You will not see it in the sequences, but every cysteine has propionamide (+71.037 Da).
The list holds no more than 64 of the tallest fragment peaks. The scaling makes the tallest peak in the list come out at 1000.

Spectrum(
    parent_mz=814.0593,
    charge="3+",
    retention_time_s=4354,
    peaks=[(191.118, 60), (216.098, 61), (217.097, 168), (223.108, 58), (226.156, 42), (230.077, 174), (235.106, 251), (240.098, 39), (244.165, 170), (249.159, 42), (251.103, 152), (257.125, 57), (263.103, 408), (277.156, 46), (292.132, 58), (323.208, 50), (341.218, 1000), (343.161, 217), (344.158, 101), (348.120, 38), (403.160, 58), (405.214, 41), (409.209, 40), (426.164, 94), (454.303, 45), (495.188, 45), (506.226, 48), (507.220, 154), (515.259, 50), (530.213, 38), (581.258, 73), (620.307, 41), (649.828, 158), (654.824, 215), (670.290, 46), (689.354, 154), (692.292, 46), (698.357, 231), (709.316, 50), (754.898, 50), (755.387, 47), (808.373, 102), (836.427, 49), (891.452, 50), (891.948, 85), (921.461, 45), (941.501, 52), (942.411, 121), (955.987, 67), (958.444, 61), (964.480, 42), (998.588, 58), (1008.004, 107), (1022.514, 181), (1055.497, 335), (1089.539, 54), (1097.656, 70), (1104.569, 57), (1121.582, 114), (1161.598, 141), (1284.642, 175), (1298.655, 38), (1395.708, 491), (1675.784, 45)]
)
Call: FDYSQQYIPHGYMELNIPPK
Match confidence: near certain, 99%
Theoretical neutral mass: 2439.1569 Da
Matched intensity: 64%
Backbone bonds with an ion: 13 of 19
Observed mass: 2439.156 Da
Ions assigned:
| m/z | ion |
|---|---|
| 244.17 | y2 |
| 341.22 | y3 |
| 454.30 | y4 |
| 941.50 | y8 |
| 1104.57 | y9 |
| 1161.60 | y10 |
| 1298.66 | y11 |
| 649.83 | y11 2+ |
| 1395.71 | y12 |
| 698.36 | y12 2+ |
| 754.90 | y13 2+ |
| 836.43 | y14 2+ |
| 964.48 | y16 2+ |
| 1008.00 | y17 2+ |
| 1089.54 | y18 2+ |
| 263.10 | b2 |
| 426.16 | b3 |
| 226.16 | y2-H2O |
| 323.21 | y3-H2O |
| 689.35 | y12-H2O 2+ |
| 891.45 | y15-H2O 2+ |
| 891.95 | y15-NH3 2+ |
| 955.99 | y16-NH3 2+ |
| 495.19 | b4-H2O |
| 235.11 | a2 |
| 808.37 | precursor-NH3 3+ |
| 216.10 | internal-SQ |
| 223.11 | internal-YS-CO |
| 249.16 | internal-YI-CO |
| 251.10 | internal-YS |
| 257.13 | internal-QQ |
| 277.16 | internal-YI |
| 344.16 | internal-SQQ |
| 405.21 | internal-QYI |
| 507.22 | internal-YSQQ |

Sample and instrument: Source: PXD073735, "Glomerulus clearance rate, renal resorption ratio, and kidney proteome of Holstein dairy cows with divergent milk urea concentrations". Source species: Bos taurus. Sample details: strain: German Holstein; material: kidney cortex and medulla; medium: total mixed ration, 15% crude protein. Proteolysis was carried out with trypsin. The mass spectrometer was Q Exactive HF.